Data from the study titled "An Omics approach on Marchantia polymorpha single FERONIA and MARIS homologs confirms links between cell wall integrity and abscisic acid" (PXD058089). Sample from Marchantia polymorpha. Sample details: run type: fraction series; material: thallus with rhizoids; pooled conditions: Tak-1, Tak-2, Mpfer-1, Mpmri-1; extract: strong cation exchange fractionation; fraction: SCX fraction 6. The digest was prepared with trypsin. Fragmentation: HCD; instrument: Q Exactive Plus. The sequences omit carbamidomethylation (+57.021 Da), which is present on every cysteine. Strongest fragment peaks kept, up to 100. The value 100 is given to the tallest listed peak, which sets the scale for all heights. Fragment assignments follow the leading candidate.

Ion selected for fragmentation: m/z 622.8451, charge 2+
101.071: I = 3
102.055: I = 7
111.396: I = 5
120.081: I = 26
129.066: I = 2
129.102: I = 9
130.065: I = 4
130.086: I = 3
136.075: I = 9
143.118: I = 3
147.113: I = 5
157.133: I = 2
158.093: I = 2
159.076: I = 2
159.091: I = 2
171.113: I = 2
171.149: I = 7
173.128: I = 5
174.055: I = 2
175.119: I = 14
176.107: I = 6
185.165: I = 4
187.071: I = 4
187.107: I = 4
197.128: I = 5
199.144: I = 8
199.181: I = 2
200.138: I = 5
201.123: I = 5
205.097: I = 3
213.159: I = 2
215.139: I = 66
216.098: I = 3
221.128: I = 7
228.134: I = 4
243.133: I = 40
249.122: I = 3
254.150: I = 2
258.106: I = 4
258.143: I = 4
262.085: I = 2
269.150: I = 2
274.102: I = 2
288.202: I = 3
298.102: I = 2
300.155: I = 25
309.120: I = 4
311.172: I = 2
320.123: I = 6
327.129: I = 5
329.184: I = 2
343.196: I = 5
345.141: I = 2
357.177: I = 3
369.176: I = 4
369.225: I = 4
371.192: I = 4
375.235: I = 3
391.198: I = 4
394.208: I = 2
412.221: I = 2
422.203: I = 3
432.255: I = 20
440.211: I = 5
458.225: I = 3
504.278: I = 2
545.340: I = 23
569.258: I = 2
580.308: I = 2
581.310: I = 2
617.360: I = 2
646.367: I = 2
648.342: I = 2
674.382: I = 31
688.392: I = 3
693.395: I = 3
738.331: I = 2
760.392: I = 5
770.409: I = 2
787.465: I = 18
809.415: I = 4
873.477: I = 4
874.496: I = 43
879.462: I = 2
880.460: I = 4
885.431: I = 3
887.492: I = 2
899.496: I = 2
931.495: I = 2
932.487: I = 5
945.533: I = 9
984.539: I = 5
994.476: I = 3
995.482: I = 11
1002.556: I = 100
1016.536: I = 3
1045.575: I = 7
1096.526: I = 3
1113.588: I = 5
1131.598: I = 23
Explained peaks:
mz,ion
175.119,y_1
288.202,y_2
375.235,y_3
432.255,y_4
545.340,y_5
674.382,y_6
787.465,y_7
874.496,y_8
945.533,y_9
1002.556,y_10
1131.598,y_11
243.133,b_2
300.155,b_3
371.192,b_4
458.225,b_5
158.093,y_1-NH3
329.184,y_6-NH3++
984.539,y_10-H2O
1113.588,y_11-H2O
440.211,b_5-H2O
215.139,a_2
343.196,a_4
101.071,GA-CO internal
129.066,GA internal
143.118,LG-CO internal
159.076,AS internal
171.113,LG internal
173.128,SL-CO internal
187.071,EG internal
201.123,SL internal
216.098,GAS internal
258.106,EGA internal
258.143,LGS internal
345.141,EGAS internal
102.055,immonium E
Rank 1: IEGASLELGSLR (prob. 99%)
Chemical formula: C53H93N15O19; Calculated mass: 1243.6772 Da; Precursor error: -1.3 ppm; Cleavages seen: 11 of 11; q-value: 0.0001; Neutral mass: 1243.676 Da; Residues the ladder does not order: none